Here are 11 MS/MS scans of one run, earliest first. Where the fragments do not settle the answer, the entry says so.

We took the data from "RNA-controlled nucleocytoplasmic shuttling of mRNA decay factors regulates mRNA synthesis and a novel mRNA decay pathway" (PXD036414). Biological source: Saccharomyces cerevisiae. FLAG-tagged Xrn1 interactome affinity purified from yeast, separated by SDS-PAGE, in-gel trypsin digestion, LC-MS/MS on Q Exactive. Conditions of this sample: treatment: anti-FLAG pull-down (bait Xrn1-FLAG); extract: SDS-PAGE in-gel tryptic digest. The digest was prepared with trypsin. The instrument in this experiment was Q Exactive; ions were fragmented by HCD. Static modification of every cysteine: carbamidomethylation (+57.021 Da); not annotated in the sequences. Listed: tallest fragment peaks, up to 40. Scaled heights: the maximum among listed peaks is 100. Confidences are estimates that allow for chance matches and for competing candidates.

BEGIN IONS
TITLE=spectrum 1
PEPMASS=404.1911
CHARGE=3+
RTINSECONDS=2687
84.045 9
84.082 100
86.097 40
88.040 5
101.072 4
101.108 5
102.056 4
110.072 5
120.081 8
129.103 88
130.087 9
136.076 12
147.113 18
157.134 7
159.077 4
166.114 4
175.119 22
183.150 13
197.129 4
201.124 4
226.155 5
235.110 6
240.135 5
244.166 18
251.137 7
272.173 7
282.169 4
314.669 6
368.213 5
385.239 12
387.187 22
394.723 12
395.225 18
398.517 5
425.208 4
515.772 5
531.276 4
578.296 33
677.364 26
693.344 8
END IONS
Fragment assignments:
- 147.113: y1
- 129.103: y1-H2O
- 130.087: y1-NH3
- 251.137: y4-H2O++
- 101.108: a1
- 398.517: p-NH3+++
- 84.045: E-H2O immonium
- 84.082: K-NH3 immonium
- 88.040: D immonium
- 102.056: E immonium
- 120.081: F immonium
Best hit: KADFDDEKDK - 0.60

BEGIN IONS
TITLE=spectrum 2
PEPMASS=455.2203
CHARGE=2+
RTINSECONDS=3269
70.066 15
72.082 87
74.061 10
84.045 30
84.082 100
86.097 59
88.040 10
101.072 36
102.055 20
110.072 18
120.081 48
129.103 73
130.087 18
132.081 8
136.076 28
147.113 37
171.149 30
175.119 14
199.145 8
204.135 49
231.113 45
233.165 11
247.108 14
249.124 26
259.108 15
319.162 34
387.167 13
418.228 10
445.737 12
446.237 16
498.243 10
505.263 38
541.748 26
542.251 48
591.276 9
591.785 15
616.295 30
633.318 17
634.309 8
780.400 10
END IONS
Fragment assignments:
- 147.113: y1
- 204.135: y2
- 319.162: y3
- 418.228: y4
- 505.263: y5
- 633.318: y6
- 780.400: y7
- 591.276: b5
- 129.103: y1-H2O
- 130.087: y1-NH3
- 616.295: y6-NH3
- 259.108: b2-H2O
- 387.167: b3-H2O
- 102.055: a1
- 249.124: a2
- 72.082: V immonium
- 84.045: E-H2O immonium
- 84.082: K-NH3 immonium
- 88.040: D immonium
- 101.072: Q immonium
- 120.081: F immonium
Best hit: EFQSVDGK - 0.99
Protein: DNA-directed RNA polymerase III subunit RPC4 (RPC53, P25441)

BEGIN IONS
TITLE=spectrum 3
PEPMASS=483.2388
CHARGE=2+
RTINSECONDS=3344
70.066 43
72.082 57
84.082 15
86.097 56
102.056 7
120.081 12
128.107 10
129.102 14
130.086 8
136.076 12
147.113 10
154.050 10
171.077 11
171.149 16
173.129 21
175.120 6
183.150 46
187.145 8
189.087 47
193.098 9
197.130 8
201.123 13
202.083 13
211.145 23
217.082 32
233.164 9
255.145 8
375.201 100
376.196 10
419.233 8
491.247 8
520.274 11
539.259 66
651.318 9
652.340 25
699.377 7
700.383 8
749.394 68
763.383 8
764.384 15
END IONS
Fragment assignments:
- 147.113: y1
- 520.274: y5
- 651.318: y6
- 764.384: y7
- 202.083: b2
- 129.102: y1-H2O
- 130.086: y1-NH3
- 84.082: K-NH3 immonium
- 86.097: L/I immonium
Best hit: SNLMSQASK - 0.90
Protein: Anaphase-promoting complex subunit CDC16 (CDC16, P09798)

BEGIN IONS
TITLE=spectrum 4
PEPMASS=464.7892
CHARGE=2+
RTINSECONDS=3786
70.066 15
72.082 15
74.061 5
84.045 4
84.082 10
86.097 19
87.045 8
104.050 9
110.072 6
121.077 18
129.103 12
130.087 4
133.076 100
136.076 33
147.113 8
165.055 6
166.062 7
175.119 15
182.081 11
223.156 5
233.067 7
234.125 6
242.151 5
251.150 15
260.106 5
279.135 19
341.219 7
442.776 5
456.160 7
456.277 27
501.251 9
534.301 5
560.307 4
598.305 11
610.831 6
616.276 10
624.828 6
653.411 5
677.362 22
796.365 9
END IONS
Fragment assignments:
- 175.119: y1
- 242.151: b4++
- 653.411: b6
- 456.277: p-NH3++
- 72.082: V immonium
- 74.061: T immonium
- 86.097: L/I immonium
Best hit: RLNVGLTR - 0.90
Protein: ATP-dependent helicase NAM7 (NAM7, P30771)

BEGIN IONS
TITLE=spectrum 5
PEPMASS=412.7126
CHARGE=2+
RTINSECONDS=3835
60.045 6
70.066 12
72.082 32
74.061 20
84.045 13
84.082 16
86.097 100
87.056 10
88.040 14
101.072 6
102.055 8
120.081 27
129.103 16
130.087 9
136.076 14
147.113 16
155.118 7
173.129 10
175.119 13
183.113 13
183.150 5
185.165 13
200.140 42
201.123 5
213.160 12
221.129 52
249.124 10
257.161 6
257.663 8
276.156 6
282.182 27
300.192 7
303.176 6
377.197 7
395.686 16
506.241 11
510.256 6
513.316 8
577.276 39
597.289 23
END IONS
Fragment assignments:
- 147.113: y1
- 276.156: y2
- 510.256: y4
- 597.289: y5
- 129.103: y1-H2O
- 130.087: y1-NH3
- 87.056: a1
- 200.140: a2
- 60.045: S immonium
- 84.045: E-H2O immonium
- 84.082: K-NH3 immonium
- 86.097: L/I immonium
- 102.055: E immonium
- 120.081: F immonium
Best hit: NLSSFEK - 0.98
Protein: U3 small nucleolar RNA-associated protein MPP10 (MPP10, P47083)

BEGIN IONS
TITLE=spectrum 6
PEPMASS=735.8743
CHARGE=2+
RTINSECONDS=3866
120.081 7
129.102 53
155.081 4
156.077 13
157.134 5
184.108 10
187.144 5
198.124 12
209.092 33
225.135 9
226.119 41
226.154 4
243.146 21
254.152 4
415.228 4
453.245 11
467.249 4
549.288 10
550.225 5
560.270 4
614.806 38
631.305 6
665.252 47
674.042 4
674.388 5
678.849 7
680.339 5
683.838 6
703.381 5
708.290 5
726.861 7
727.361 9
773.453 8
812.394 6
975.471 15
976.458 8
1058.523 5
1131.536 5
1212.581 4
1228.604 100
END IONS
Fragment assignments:
- 1228.604: y10
- 614.806: y10++
- 243.146: b2
- 129.102: y1-H2O
- 225.135: b2-H2O
- 226.119: b2-NH3
- 726.861: p-H2O++
- 727.361: p-NH3++
- 120.081: F immonium
Best hit: KNFFDDKIMQGK - 0.60

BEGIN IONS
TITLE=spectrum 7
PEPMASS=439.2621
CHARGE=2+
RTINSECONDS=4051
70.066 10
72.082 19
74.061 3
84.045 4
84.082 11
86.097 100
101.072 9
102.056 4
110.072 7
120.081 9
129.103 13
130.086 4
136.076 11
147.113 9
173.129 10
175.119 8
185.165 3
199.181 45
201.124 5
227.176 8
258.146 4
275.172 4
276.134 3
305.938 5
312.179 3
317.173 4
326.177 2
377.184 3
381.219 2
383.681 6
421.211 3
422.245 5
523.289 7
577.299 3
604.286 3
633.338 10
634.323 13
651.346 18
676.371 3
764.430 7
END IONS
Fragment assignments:
- 147.113: y1
- 275.172: y2
- 422.245: y3
- 523.289: y4
- 651.346: y5
- 326.177: y5++
- 764.430: y6
- 227.176: b2
- 129.103: y1-H2O
- 130.086: y1-NH3
- 258.146: y2-NH3
- 633.338: y5-H2O
- 634.323: y5-NH3
- 317.173: y5-H2O++
- 199.181: a2
- 276.134: internal-FQ
- 377.184: internal-QTF
- 74.061: T immonium
- 84.045: Q-NH3 immonium
- 84.082: K-NH3 immonium
- 86.097: L/I immonium
- 101.072: Q immonium
- 120.081: F immonium
Best hit: LLQTFQK - 0.99
Protein: Translation machinery-associated protein 64 (TMA64, Q04600)

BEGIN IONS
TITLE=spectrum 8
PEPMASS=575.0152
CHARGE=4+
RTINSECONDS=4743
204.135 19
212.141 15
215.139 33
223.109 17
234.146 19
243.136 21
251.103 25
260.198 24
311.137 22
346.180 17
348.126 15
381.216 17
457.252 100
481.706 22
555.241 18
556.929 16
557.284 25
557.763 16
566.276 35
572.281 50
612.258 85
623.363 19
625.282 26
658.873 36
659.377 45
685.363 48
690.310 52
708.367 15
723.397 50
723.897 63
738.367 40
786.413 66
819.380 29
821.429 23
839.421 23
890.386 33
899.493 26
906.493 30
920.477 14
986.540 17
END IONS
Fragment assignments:
- 204.135: y2
- 819.380: y7
- 481.706: b8++
- 555.241: b9++
- 612.258: b10++
- 690.310: b12++
Best hit: HNEIDHSEFNVGVEEEVEGK - 0.90
Protein: rRNA-processing protein EBP2 (EBP2, P36049)
Probably mixed in: YSLTIDPANR (2+, m/z 575.30): b2 251.103, y4 457.252, y5 572.281, y7 786.413, y9 986.540

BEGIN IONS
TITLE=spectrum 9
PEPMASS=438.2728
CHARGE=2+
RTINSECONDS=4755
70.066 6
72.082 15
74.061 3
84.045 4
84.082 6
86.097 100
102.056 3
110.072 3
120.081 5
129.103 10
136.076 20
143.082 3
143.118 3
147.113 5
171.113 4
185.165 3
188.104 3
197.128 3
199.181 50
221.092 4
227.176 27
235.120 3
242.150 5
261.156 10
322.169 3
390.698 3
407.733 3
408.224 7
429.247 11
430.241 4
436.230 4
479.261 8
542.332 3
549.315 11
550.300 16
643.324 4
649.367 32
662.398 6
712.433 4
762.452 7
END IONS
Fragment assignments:
- 147.113: y1
- 261.156: y2
- 408.224: y3
- 479.261: y4
- 550.300: y5
- 649.367: y6
- 762.452: y7
- 227.176: b2
- 129.103: y1-H2O
- 199.181: a2
- 143.082: internal-AA
- 143.118: internal-VA-CO
- 171.113: internal-VA
- 242.150: internal-VAA
- 72.082: V immonium
- 84.082: K-NH3 immonium
- 86.097: L/I immonium
- 120.081: F immonium
Best hit: ILVAAFNK - 0.99
Protein: Ribosomal RNA-processing protein 12 (RRP12, Q12754)

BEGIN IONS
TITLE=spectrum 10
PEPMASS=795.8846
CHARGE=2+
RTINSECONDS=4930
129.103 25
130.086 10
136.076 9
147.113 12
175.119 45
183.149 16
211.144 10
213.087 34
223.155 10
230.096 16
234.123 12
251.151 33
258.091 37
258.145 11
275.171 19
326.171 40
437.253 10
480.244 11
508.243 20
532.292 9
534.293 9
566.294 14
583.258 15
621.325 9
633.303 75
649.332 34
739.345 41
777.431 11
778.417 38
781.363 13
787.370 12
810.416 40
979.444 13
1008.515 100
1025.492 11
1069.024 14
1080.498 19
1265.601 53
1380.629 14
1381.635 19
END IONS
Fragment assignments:
- 147.113: y1
- 275.171: y2
- 566.294: y4
- 810.416: y6
- 1008.515: y8
- 1265.601: y10
- 633.303: y10++
- 1380.629: y11
- 739.345: y12++
- 211.144: b2
- 326.171: b3
- 583.258: b5
- 781.363: b7
- 129.103: y1-H2O
- 130.086: y1-NH3
- 258.145: y2-NH3
- 183.149: a2
- 787.370: p-NH3++
- 213.087: internal-PD
- 230.096: internal-PC-CO
- 258.091: internal-PC
- 136.076: Y immonium
- 1381.635: y11 isotope
Best hit: LPDPCPTPFYQQK - 0.99
Protein: Ribosome biogenesis protein BMS1 (BMS1, Q08965)

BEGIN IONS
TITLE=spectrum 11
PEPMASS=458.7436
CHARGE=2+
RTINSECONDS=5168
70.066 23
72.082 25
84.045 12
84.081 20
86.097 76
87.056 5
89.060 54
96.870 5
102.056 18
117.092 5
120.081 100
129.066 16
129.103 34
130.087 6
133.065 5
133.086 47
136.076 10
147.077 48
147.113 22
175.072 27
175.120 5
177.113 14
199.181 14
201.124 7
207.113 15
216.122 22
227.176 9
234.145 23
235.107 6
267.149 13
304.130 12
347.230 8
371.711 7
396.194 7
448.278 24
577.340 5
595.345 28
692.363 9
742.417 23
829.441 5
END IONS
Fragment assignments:
- 147.113: y1
- 234.145: y2
- 347.230: y3
- 448.278: y4
- 595.345: y5
- 742.417: y6
- 371.711: y6++
- 829.441: y7
- 175.072: b2
- 129.103: y1-H2O
- 130.087: y1-NH3
- 577.340: y5-H2O
- 304.130: b3-H2O
- 147.077: a2
- 201.124: internal-LS
- 207.113: internal-SF-CO
- 235.107: internal-SF
- 396.194: internal-FFT
- 84.081: K-NH3 immonium
- 86.097: L/I immonium
- 120.081: F immonium
Best hit: SSFFTLSK - 0.99
Protein: Protein SST2 (SST2, P11972)